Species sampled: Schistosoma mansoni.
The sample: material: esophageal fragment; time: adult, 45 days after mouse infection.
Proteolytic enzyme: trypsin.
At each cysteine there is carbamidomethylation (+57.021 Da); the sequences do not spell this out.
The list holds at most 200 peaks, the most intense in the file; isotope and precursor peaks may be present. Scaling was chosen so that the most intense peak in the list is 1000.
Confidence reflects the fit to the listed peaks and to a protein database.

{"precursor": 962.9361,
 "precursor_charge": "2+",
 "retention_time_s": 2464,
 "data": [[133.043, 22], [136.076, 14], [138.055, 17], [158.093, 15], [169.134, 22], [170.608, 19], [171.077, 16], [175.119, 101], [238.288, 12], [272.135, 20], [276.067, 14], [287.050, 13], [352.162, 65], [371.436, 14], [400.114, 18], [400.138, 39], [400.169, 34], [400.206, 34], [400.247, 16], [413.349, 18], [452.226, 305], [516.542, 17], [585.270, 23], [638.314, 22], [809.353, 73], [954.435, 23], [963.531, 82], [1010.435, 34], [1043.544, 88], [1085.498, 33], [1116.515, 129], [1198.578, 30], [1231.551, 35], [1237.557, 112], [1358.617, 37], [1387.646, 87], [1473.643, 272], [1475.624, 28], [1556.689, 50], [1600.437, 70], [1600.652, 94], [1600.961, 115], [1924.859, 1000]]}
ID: DVHADRDYLLCDYNR
Confidence: almost certain
Precursor mass error: +2.2 ppm | Cleavages seen: 9 of 14 | Species: Schistosoma mansoni | Observed mass: 1923.858 Da | Residues the ladder does not order: D1-H3, A4-D5, Y8-L9, Y13-N14
Ion assignments: 133.043 imm. C(cam), 136.076 imm. Y, 158.093 y1-NH3, 175.119 y1, 272.135 y2-NH3, 276.067 int. CD, 352.162 b3, 452.226 y3, 809.353 b7, 1085.498 b9, 1116.515 y8, 1198.578 b10, 1231.551 y9, 1358.617 b11, 1387.646 y10, 1473.643 b12, 1556.689 y12-NH3, 1924.859 prec